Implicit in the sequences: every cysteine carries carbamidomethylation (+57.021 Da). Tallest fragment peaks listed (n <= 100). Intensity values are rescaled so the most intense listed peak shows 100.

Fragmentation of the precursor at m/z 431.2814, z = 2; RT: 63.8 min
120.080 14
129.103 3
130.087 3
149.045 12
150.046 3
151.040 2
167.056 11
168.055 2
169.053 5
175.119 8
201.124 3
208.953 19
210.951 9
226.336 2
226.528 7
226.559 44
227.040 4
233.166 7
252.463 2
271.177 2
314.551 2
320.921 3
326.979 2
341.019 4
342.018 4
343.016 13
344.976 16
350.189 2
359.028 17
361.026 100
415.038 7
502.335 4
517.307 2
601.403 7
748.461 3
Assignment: LFVTIIR (confidence 0.90)
PTMs: none
Calculated monoisotopic mass: 860.5484 Da
Precursor error: -0.1 ppm
Backbone bonds with an ion: 4 of 6
Observed mass: 860.548 Da
Residues the ladder does not order: T4-I6
Assigned peaks:
- y1, 175.119
- y4, 502.335
- y5, 601.403
- y6, 748.461
- y2-NH3, 271.177
- a2, 233.166
- imm(F), 120.080

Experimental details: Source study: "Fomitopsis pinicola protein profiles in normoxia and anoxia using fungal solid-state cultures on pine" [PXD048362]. The sample derives from Fomitopsis pinicola. Proteins were proteolysed with trypsin. Which instrument? Orbitrap Exploris 480.